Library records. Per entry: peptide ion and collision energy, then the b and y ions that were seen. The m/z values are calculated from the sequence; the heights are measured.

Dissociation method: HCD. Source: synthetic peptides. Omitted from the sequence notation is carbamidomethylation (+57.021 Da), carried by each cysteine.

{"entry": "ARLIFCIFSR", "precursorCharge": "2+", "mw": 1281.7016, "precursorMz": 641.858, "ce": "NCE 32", "mz": [1055.57, 829.40, 175.12, 874.50, 942.49, 1108.60, 1021.57, 228.15, 761.41, 682.33, 454.31], "int": [1.000, 0.972, 0.942, 0.456, 0.310, 0.307, 0.283, 0.261, 0.227, 0.210, 0.182], "annotation": ["y(8)", "y(6)", "y(1)", "b(7)", "y(7)", "b(9)", "b(8)", "b(2)", "b(6)", "y(5)", "b(4)"]}

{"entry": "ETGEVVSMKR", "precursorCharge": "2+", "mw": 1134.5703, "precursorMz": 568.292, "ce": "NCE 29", "mz": [620.35, 521.29, 719.42, 905.49, 453.25, 503.77, 175.12, 360.22, 434.25, 231.10, 417.16, 848.47, 288.12, 516.23, 303.21, 424.74, 1006.53, 310.68], "int": [1.000, 0.804, 0.637, 0.635, 0.301, 0.250, 0.162, 0.127, 0.118, 0.114, 0.104, 0.102, 0.099, 0.073, 0.062, 0.053, 0.044, 0.037], "annotation": ["y(5)", "y(4)", "y(6)", "y(8)", "y(8)(2+)", "y(9)(2+)", "y(1)", "y(6)(2+)", "y(3)", "b(2)", "b(4)", "y(7)", "b(3)", "b(5)", "y(2)", "y(7)(2+)", "y(9)", "y(5)(2+)"]}

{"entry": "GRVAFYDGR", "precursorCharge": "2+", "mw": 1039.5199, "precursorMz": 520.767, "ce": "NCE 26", "mz": [232.14, 809.39, 827.40, 728.34, 657.30, 214.13, 866.42, 694.37, 510.23, 531.30, 175.12, 347.17, 384.24, 313.20, 414.21, 329.15, 492.26], "int": [1.000, 0.912, 0.095, 0.073, 0.054, 0.043, 0.038, 0.036, 0.036, 0.031, 0.027, 0.011, 0.010, 0.005, 0.004, 0.003, 0.003], "annotation": ["y(2)", "b(7)", "y(7)", "y(6)", "y(5)", "b(2)", "b(8)", "b(6)", "y(4)", "b(5)", "y(1)", "y(3)", "b(4)", "b(3)", "y(7)(2+)", "y(5)(2+)", "y(8)(2+)"]}

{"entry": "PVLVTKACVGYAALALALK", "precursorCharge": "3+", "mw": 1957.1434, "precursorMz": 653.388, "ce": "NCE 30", "mz": [881.52, 197.13, 775.44, 990.60, 824.98, 310.21, 931.05, 147.11, 770.51, 699.48, 1320.73, 933.58, 665.86, 724.92, 515.36, 331.23, 628.44, 260.20, 435.25, 409.28, 1249.70, 594.83, 444.32, 630.34], "int": [1.000, 0.729, 0.437, 0.416, 0.358, 0.356, 0.331, 0.306, 0.257, 0.224, 0.185, 0.164, 0.160, 0.154, 0.152, 0.141, 0.125, 0.124, 0.123, 0.118, 0.093, 0.092, 0.088, 0.087], "annotation": ["y(17)(2+)", "b(2)", "y(15)(2+)", "y(10)", "y(16)(2+)", "b(3)", "y(18)(2+)", "y(1)", "y(8)", "y(7)", "y(13)", "y(9)", "b(13)(2+)", "y(14)(2+)", "y(5)", "y(3)", "y(6)", "y(2)", "b(8)(2+)", "b(4)", "y(12)", "b(11)(2+)", "y(4)", "b(12)(2+)"]}

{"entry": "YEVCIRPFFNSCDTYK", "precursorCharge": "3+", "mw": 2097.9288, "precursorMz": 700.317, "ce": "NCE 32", "mz": [903.92, 854.38, 293.11, 968.44, 774.37, 411.22, 310.18, 147.11, 717.83, 1278.55, 887.36, 526.25, 392.18, 686.28, 821.40, 639.78, 1065.52, 552.21, 1789.77, 1181.49, 1212.59, 1434.65, 787.35, 1547.73, 444.18], "int": [1.000, 0.567, 0.515, 0.303, 0.159, 0.118, 0.114, 0.108, 0.095, 0.067, 0.056, 0.034, 0.033, 0.032, 0.026, 0.010, 0.009, 0.008, 0.007, 0.006, 0.006, 0.005, 0.004, 0.004, 0.003], "annotation": ["y(14)(2+)", "y(13)(2+)", "b(2)", "y(15)(2+)", "y(12)(2+)", "y(3)", "y(2)", "y(1)", "y(11)(2+)", "y(10)", "y(7)", "y(4)", "b(3)", "y(5)", "b(6)", "y(10)(2+)", "b(8)", "b(4)", "b(14)", "y(9)", "b(9)", "y(11)", "b(12)(2+)", "y(12)", "y(7)(2+)"]}

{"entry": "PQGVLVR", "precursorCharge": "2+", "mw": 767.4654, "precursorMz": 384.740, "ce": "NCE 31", "mz": [543.36, 671.42, 175.12, 226.12, 387.27, 283.14, 274.19, 486.34, 382.21, 336.21, 495.29], "int": [1.000, 0.745, 0.291, 0.282, 0.117, 0.069, 0.068, 0.064, 0.033, 0.014, 0.012], "annotation": ["y(5)", "y(6)", "y(1)", "b(2)", "y(3)", "b(3)", "y(2)", "y(4)", "b(4)", "y(6)(2+)", "b(5)"]}

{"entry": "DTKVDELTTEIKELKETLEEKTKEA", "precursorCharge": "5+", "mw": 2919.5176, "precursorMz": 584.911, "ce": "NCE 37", "mz": [688.31, 444.25, 559.27, 834.42, 838.46, 673.70, 347.19, 707.38, 217.08, 705.38, 774.41, 801.40, 576.34, 895.00, 448.24, 959.52, 947.50, 687.36, 640.02, 524.78, 597.00, 696.38, 1177.59, 473.60, 353.19, 1048.55, 345.18, 219.10], "int": [1.000, 0.394, 0.384, 0.348, 0.269, 0.260, 0.245, 0.243, 0.208, 0.200, 0.192, 0.190, 0.189, 0.163, 0.148, 0.143, 0.138, 0.117, 0.116, 0.113, 0.110, 0.096, 0.096, 0.093, 0.091, 0.091, 0.081, 0.078], "annotation": ["b(6)", "b(4)", "b(5)", "y(7)", "y(14)(2+)", "y(17)(3+)", "y(3)", "y(18)(3+)", "b(2)", "y(6)", "y(13)(2+)", "b(7)", "y(5)", "y(15)(2+)", "y(4)", "y(16)(2+)", "y(8)", "b(12)(2+)", "y(16)(3+)", "y(9)(2+)", "y(15)(3+)", "b(18)(3+)", "y(10)", "y(12)(3+)", "y(6)(2+)", "y(9)", "b(3)", "y(2)"]}

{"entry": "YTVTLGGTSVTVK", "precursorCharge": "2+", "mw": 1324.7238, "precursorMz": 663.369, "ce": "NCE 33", "mz": [748.42, 962.55, 265.12, 861.50, 347.23, 1061.62, 691.40, 465.23, 147.11, 533.33, 246.18, 446.30, 634.38, 1162.67, 364.19, 431.26, 578.32, 481.78, 979.51], "int": [1.000, 0.487, 0.444, 0.379, 0.236, 0.215, 0.188, 0.103, 0.094, 0.085, 0.061, 0.058, 0.052, 0.035, 0.028, 0.023, 0.016, 0.008, 0.004], "annotation": ["y(8)", "y(10)", "b(2)", "y(9)", "y(3)", "y(11)", "y(7)", "b(4)", "y(1)", "y(5)", "y(2)", "y(4)", "y(6)", "y(12)", "b(3)", "y(9)(2+)", "b(5)", "y(10)(2+)", "b(10)"]}

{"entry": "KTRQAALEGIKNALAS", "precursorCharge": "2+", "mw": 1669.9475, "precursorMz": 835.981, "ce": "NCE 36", "mz": [691.40, 1068.62, 655.88, 656.38, 747.94, 898.51, 955.53, 769.47, 478.27, 783.46, 598.86, 1196.71, 534.81, 603.35, 386.25, 585.35, 514.31, 449.76, 1310.75, 177.09, 773.45, 290.17, 716.43, 1381.79, 106.05], "int": [1.000, 0.633, 0.584, 0.534, 0.488, 0.447, 0.446, 0.358, 0.352, 0.336, 0.290, 0.246, 0.227, 0.169, 0.142, 0.129, 0.057, 0.055, 0.043, 0.036, 0.031, 0.021, 0.020, 0.017, 0.010], "annotation": ["b(13)(2+)", "b(10)", "b(12)(2+)", "b(6)", "b(14)(2+)", "b(8)", "b(9)", "b(7)", "b(9)(2+)", "b(15)(2+)", "b(11)(2+)", "b(11)", "b(10)(2+)", "y(6)", "b(3)", "b(5)", "b(4)", "b(8)(2+)", "b(12)", "y(2)", "y(8)", "y(3)", "y(7)", "b(13)", "y(1)"]}